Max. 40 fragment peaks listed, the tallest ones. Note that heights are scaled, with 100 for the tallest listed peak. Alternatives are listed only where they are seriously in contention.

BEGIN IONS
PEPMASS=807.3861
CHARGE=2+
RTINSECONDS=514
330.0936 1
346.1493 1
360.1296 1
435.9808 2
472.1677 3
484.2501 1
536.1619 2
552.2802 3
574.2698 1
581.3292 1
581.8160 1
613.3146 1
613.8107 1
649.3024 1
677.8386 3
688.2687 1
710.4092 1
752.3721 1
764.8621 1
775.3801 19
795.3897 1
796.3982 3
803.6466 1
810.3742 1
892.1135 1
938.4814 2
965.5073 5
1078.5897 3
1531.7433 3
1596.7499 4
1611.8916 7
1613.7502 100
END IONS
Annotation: b5-CH4SO = 472.17, b5 = 536.16, y4 = 552.28, y10^2 = 613.31, y10^2+i = 613.81, y5-H2O = 649.30, y11^2 = 677.84, b7-H2O = 688.27, precursor-CH4SO^2 = 775.38, y6 = 795.39, y8 = 965.51, y9 = 1078.59, precursor = 1613.75
Candidates:
1. SGDEM[Oxidation]IGLKDYVDR (90%)
Mods: oxidation on M5 | Formula: C67H108N18O26S | Monoisotopic mass: 1612.7403 Da | Precursor mass error: +10.8 ppm | Cleavages seen: 6 of 13 | From protein: Heat shock protein 90, putative (HSP90, A0A0Y9VY91) | Taxon: Plasmodium berghei | Neutral mass: 1612.758 Da | Residues the ladder does not order: S1-D3, G7-L8, K9-D10, Y11-R14

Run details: Organism(s): Plasmodium berghei. The study asks which proteins interact with the transcriptional repressor PbAP2-TR and the putative chromatin remodeler PbMORC in asexual blood-stage Plasmodium berghei. GFP-tagged PbAP2-TR and PbMORC parasites, with pbap2-g disrupted, were collected from infected mouse blood at 12 h post infection (trophozoite stage) and subjected to RIME with an anti-GFP antibody. Wild-type parasites served as the control. Digestion enzyme: trypsin.